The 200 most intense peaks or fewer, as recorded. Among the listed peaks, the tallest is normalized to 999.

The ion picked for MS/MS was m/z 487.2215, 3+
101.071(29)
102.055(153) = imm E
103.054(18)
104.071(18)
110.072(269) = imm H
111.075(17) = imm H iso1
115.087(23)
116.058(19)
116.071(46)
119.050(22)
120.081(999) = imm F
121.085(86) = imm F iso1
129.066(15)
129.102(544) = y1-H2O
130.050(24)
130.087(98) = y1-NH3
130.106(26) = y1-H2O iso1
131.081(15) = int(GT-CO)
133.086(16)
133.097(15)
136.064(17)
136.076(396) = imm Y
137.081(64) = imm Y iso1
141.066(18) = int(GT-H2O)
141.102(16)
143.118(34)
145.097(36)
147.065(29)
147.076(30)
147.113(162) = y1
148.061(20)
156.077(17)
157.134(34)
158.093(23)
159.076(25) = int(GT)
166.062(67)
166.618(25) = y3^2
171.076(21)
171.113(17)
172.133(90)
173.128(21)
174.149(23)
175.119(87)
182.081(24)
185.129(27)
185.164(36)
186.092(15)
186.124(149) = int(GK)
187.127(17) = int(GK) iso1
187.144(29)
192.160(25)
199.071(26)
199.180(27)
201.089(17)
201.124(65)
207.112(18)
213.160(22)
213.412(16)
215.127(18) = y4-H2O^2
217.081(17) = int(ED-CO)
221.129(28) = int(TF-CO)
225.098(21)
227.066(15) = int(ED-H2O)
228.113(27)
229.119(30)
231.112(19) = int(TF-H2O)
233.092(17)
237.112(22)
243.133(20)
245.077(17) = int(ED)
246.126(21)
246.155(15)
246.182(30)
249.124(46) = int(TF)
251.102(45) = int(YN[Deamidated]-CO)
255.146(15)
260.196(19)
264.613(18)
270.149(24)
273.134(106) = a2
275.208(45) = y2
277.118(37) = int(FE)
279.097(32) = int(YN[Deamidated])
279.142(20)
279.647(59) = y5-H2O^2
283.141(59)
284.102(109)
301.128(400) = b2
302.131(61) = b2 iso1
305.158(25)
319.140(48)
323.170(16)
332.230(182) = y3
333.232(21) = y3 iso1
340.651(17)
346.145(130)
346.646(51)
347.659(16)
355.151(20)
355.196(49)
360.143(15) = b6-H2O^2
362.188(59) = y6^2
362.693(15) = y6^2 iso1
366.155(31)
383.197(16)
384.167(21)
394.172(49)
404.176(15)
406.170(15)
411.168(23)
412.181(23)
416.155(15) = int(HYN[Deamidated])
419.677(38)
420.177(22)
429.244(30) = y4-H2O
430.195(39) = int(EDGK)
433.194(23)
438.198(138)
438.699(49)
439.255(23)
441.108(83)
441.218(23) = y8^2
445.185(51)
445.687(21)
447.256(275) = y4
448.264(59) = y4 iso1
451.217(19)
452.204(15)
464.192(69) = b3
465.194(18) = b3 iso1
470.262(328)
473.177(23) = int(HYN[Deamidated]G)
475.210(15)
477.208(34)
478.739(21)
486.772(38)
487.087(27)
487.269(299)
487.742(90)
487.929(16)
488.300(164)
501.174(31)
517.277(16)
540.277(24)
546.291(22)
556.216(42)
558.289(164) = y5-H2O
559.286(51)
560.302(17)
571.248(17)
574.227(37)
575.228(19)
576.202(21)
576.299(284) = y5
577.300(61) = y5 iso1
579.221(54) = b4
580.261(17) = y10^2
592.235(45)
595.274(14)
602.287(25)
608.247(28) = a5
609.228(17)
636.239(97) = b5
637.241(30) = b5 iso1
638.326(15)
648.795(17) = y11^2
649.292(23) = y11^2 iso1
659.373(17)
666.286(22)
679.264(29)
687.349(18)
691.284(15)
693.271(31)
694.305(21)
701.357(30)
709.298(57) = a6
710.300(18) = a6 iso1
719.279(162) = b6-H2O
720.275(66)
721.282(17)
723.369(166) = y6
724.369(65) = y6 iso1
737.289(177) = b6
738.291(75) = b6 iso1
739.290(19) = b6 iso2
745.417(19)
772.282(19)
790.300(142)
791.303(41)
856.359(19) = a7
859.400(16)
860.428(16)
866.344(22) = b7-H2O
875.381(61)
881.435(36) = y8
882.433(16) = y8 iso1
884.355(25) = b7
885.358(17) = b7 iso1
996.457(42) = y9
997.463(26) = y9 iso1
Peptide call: YHYN[Deamidated]GTFEDGKK
Estimated confidence: high, 99%
Modified residues: deamidation on N4
Precursor error: +0.8 ppm
Matched intensity: 58%
Observed mass: 1458.643 Da
Residues whose order the peaks leave open: none

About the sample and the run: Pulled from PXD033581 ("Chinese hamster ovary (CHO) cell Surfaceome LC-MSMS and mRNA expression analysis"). organism=Cricetulus griseus. Cell surface glycans oxidised with periodate, labelled with biocytin hydrazide; lysis, trypsin digestion, streptavidin capture of glycopeptides, PNGaseF release; nano-LC-ESI-MS/MS on Q Exactive HF-X. Conditions of this sample: strain: CHO cells; material: cells; extract: cell surface capture N-glycopeptides (biotin hydrazide, streptavidin, PNGaseF release). Proteins were proteolysed with trypsin. Spectra from Q Exactive HF-X.